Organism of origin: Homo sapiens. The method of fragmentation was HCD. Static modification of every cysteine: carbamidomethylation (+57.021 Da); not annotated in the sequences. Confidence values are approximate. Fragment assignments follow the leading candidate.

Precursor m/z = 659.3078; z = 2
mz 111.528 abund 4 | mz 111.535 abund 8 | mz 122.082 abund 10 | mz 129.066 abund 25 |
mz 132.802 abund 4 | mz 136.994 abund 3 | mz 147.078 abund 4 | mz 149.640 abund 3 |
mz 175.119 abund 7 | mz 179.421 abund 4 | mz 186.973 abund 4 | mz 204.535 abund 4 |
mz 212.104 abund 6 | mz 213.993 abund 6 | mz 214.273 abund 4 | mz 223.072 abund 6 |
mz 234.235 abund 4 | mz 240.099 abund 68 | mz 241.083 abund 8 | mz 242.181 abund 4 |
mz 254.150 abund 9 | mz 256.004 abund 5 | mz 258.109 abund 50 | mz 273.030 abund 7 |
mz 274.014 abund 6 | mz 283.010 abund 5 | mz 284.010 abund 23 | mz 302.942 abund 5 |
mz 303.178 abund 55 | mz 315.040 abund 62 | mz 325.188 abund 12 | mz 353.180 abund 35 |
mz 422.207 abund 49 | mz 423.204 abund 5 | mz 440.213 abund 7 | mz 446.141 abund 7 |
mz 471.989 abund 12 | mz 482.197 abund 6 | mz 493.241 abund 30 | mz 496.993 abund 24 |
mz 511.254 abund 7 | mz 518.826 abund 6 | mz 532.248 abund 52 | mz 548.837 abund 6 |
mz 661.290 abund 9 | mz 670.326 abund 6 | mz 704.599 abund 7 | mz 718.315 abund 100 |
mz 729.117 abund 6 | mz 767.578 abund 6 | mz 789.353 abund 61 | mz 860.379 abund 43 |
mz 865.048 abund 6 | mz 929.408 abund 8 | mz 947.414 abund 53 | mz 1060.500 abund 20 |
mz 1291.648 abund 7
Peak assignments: 718.315 y8 | 240.099 b2-H2O | 789.353 y9 | 303.178 y3 | 947.414 y11 | 532.248 y6 | 258.109 b2 | 860.379 y10 | 353.180 b3-H2O | 129.066 internal AG | 1060.500 y12 | 661.290 y7 | 241.083 b2-NH3 | 929.408 y11-H2O | 511.254 b5-H2O | 440.213 b4-H2O | 175.119 y1
Assignment: EQLSAAGEGGDAGR
Posterior probability: 99%
PTMs: none; Error: +4.1 ppm; Protein's organism: Homo sapiens